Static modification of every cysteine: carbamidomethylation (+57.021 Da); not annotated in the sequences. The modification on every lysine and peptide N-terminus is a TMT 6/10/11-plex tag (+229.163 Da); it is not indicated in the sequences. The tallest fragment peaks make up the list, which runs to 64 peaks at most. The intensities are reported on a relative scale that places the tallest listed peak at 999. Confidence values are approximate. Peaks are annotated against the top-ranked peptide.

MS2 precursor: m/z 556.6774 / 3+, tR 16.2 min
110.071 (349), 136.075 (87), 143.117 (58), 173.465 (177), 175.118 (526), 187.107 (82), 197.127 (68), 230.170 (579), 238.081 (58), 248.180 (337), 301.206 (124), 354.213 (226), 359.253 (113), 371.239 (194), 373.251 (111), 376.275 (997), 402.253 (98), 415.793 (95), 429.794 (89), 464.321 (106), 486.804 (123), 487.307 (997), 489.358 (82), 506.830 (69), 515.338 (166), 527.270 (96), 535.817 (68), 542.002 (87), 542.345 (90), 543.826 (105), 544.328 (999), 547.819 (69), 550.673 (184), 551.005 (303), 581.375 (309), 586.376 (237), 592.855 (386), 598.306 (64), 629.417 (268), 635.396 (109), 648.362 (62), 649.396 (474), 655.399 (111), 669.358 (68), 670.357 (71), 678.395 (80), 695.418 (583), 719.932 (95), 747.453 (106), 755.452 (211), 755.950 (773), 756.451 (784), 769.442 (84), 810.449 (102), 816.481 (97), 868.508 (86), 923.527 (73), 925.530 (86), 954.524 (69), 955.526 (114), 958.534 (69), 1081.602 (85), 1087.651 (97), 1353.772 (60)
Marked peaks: {"y1": 175.118, "y3": 371.239, "y5": 581.375, "y6": 695.418, "y7": 810.449, "y8": 923.527, "y10": 1081.602, "b3++": 373.251, "b4++": 429.794, "b5++": 487.307, "b6": 1087.651, "b6++": 544.328, "b7++": 592.855, "b8++": 649.396, "b10++": 747.453, "y3-NH3": 354.213, "y6-NH3": 678.395, "b6-NH3++": 535.817, "p-H2O+++": 550.673, "p-NH3+++": 551.005, "int PV": 197.127, "whole tag": 230.170}
Proposed sequence: KGTLDNPIPVR
P(correct): 99%
Lower-ranked matches: none found
Molecular formula: C69[13C]8H132N18[15N]2O20 | Monoisotopic mass: 1667.0136 Da | Bonds covered: 8 of 10 | Order not fixed by the main ion series: G2-T3, P9-V10

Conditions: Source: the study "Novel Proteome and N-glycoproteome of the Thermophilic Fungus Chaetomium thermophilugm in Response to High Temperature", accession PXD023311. Origin (species): Thermochaetoides thermophila. Experimental condition: strain: CGMCC 3.17990; material: mycelium; medium: CCM medium; time: 3 days growth; temperature: 30, 50 and 55 °C mixed in one TMT set; fraction: 2. Protease used: trypsin. Spectra were acquired by HCD fragmentation; the instrument was Q Exactive Plus.